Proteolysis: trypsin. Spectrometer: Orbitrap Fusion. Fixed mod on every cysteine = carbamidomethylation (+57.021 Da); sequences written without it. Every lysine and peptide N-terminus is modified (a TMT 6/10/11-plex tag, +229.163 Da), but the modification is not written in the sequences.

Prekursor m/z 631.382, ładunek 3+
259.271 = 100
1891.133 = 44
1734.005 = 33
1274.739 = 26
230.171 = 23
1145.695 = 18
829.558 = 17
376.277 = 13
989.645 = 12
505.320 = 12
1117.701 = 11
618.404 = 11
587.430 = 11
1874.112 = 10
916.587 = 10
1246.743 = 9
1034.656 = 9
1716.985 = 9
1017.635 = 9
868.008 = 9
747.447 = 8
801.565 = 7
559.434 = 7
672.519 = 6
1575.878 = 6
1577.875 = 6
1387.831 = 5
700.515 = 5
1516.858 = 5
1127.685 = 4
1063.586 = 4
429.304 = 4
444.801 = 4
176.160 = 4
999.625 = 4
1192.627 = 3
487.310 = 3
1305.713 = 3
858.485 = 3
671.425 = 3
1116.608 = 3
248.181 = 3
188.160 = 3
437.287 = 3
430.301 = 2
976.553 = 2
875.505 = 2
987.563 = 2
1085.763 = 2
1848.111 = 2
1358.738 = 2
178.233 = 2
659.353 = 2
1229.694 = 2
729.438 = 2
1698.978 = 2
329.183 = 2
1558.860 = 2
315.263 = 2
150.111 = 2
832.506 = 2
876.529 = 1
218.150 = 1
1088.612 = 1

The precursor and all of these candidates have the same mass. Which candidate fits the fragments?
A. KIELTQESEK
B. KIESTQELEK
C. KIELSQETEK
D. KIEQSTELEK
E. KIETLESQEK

Answer: B
b and y ions matched: 10 for A, 18 for B, 10 for C, 14 for D and 10 for E.

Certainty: 0.99
Explained peaks: 1274.739 -> b7, 230.171 -> cleaved tag, 1145.695 -> b6, 829.558 -> b3, 376.277 -> y1, 989.645 -> a5, 505.320 -> y2, 1117.701 -> a6, 618.404 -> y3, 587.430 -> b1, 916.587 -> b4, 1246.743 -> a7, 1017.635 -> b5, 747.447 -> y4, 801.565 -> a3, 559.434 -> a1, 672.519 -> a2, 1387.831 -> b8, 700.515 -> b2, 1516.858 -> b9, 1127.685 -> b6-H2O, 1063.586 -> y7, 999.625 -> b5-H2O, 1192.627 -> y8, 487.310 -> y2-H2O, 1305.713 -> y9, 858.485 -> y5-NH3, 976.553 -> y6, 875.505 -> y5, 729.438 -> y4-H2O